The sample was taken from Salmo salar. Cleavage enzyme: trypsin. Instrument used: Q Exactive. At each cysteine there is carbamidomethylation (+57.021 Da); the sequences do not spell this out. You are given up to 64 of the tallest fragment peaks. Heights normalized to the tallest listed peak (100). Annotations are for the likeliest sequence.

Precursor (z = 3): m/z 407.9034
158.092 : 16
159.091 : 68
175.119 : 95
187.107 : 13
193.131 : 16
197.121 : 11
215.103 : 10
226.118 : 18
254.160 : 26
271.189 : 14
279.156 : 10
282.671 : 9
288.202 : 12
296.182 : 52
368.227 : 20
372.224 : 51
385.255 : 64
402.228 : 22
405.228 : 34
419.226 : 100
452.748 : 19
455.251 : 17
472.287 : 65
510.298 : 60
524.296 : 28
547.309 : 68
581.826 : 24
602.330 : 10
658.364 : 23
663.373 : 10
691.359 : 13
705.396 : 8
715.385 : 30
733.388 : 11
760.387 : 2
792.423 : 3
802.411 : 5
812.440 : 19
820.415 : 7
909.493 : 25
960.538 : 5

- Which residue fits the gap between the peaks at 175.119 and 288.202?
  Here the gap is 113.083, a match for leucine or isoleucine (L/I) with its residue mass of 113.084.

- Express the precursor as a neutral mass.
  In daltons, 1220.688, from (m/z − 1.00728) × 3.

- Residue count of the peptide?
  Peptide length = 10 residues.

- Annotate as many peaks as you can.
  y1-NH3: 158.092
Imm-W: 159.091
y1: 175.119
y3++: 193.131
b3-NH3++: 197.121
b4++: 254.160
b5++: 282.671
y2: 288.202
b2-NH3: 296.182
y3-NH3: 368.227
y3: 385.255
parent-NH3+++: 402.228
b7++: 419.226
y8++: 455.251
y4: 472.287
b9++: 524.296
b5-NH3: 547.309
y5: 658.364
y6: 715.385
b6-NH3: 733.388
y7: 812.440
b7-NH3: 820.415
y8: 909.493

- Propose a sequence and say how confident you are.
  RRPPGWSPLR [confident, 99%]